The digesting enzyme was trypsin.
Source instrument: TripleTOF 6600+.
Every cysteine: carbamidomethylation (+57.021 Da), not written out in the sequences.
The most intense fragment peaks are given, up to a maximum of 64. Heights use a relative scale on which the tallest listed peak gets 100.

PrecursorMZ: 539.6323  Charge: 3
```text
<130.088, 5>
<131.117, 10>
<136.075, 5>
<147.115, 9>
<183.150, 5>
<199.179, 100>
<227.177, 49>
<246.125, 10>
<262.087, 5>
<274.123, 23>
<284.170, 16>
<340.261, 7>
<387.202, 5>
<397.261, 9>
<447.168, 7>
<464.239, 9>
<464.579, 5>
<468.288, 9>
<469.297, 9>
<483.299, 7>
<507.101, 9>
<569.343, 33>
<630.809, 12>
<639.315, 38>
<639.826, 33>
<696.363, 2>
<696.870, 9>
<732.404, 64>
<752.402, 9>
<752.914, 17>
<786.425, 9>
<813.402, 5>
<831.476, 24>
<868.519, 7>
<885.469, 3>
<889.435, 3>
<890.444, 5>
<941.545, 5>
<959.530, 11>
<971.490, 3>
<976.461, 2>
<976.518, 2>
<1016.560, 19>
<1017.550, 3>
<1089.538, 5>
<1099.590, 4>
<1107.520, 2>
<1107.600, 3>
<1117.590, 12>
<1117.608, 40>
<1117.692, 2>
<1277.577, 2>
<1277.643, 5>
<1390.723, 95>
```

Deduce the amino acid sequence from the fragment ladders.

Charge 3+ and m/z 539.6323 put the neutral mass of the precursor at 1615.875 Da.

The y ladder begins at 19.018 (water plus a proton) and is read from the C-terminus:
y1 147.115: +128.097 = K
y2 284.170: +137.055 = H
y3 397.261: +113.091 = L/I
y4 468.288: +71.027 = A
y5 569.343: +101.055 = T
y6 732.404: +163.061 = Y
y7 831.476: +99.072 = V
y8 959.530: +128.054 = Q
y9 1016.560: +57.030 = G
y10 1117.608: +101.048 = T
y11 1277.643: +160.035 = C(+57.02)
y12 1390.723: +113.080 = L/I
Difference between MH+ and the last y ion: 226.16 = perhaps L/I + L/I

The b ladder begins at 1.007 (a proton) and is read from the N-terminus:
b2 227.177: +226.170 = perhaps L/I + L/I
b3 340.261: +113.084 = L/I
b? 786.425: +446.164 = residues not identified by this step

Reading, N- to C-terminus: <gap 226.170>LCTGQVYTALHK (unresolved stretches are given as masses). L = Leu or Ile.

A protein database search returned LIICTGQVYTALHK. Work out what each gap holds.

LI accounts for the 226.170 gap (calc. 226.168).
The whole peptide comes to 1615.876 Da, against 1615.875 measured.

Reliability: 99%
Assigned peaks: 147.115 is y1+, 284.170 is y2+, 397.261 is y3+, 468.288 is y4+, 569.343 is y5+, 732.404 is y6+, 831.476 is y7+, 959.530 is y8+, 1016.560 is y9+, 1117.608 is y10+, 1277.643 is y11+, 639.315 is y11++, 1390.723 is y12+, 752.402 is y13++, 227.177 is b2+, 340.261 is b3+, 786.425 is b7+, 130.088 is y1-NH3+, 1099.590 is y10-H2O+, 630.809 is y11-NH3++, 199.179 is a2+, 262.087 is int. CT, 274.123 is int. IC, 447.168 is int. CTGQ, 136.075 is immonium Y